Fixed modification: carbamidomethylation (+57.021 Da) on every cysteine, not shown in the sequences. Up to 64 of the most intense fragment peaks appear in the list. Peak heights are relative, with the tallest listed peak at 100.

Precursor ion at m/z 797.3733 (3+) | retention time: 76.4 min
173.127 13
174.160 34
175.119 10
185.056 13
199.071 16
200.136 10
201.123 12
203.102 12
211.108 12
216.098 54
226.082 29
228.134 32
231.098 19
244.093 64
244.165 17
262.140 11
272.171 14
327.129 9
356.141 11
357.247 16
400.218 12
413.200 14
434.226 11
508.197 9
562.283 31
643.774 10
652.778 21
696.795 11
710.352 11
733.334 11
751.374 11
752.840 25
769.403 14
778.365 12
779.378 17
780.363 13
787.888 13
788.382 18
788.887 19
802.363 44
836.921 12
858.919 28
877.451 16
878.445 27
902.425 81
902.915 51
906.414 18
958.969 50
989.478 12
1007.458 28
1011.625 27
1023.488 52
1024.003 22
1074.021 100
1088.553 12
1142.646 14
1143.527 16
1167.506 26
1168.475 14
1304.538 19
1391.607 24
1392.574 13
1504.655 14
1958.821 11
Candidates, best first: {"NETELSLVLSHCTGATDGATADK": "99%"}
Share of listed intensity explained: 58%
Backbone bonds with an ion: 16 of 22
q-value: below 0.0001
Protein: Vacuolar protein sorting-associated protein 16 homolog (Vps16, G3H445)
Precursor neutral mass: 2389.098 Da
Order not shown by the fragments: N1-E2, G14-A15, T16-D17, G18-A19, T20-A21, D22-K23
Fragment ions: 173.13 int. LS-CO, 201.12 int. LS, 203.10 int. ET-CO, 216.10 a2, 226.08 b2-H2O, 231.10 int. ET, 244.09 b2, 262.14 y2, 327.13 b3-H2O, 434.23 y4, 562.28 y6, 643.77 y13-H2O(2+), 652.78 y13(2+), 752.84 y15(2+), 778.37 y8, 802.36 y16(2+), 858.92 y17(2+), 902.43 y18(2+), 906.41 y10, 958.97 y19(2+), 1007.46 y11, 1023.49 y20(2+), 1074.02 y21(2+), 1167.51 y12, 1304.54 y13, 1391.61 y14, 1504.66 y15

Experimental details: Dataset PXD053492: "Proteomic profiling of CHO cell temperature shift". The sample material stems from Cricetulus griseus. Recorded for this sample: strain: CHO-K1 (monoclonal antibody producing); material: cells; medium: SFM-II; treatment: temperature shift to 31 °C. Digestion of the proteins employed trypsin. Instrument: Orbitrap Eclipse (fragmentation by HCD).